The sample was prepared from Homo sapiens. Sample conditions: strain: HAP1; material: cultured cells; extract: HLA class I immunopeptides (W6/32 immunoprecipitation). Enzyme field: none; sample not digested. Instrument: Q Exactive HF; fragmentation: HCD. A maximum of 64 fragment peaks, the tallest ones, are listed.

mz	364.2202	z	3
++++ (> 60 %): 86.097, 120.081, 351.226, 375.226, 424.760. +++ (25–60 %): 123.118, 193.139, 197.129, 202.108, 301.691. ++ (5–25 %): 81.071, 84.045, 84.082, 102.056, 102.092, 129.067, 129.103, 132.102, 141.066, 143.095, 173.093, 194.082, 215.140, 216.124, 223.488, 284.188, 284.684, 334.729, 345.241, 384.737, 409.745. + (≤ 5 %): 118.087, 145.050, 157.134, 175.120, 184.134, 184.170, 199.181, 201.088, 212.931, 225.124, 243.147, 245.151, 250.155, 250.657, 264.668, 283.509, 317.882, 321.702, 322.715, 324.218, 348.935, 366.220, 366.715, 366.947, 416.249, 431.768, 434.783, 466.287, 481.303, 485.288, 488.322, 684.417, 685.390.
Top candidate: ELFGRTIRV 0.99
Mods: none
Elemental formula: C49H83N15O13
Calculated monoisotopic mass: 1089.6295 Da
Precursor error: +8.5 ppm
Share of listed intensity explained: 46%
Backbone bonds with an ion: 6 of 8
From protein: Peptidyl-prolyl cis-trans isomerase E (PPIE, Q9UNP9)
Position in protein: 71-79
Observed mass: 1089.639 Da
Fragment annotation:
immonium F 120.081
immonium L/I 86.097
y6^2+ 351.226
y7^2+ 424.760
a2 215.140
immonium E-H2O 84.045
a1 102.056
y8^2+ 481.303
y4 488.322
b2-H2O 225.124
y7^3+ 283.509
y6-NH3 684.417
y7-NH3^2+ 416.249
y1 118.087
y5^2+ 322.715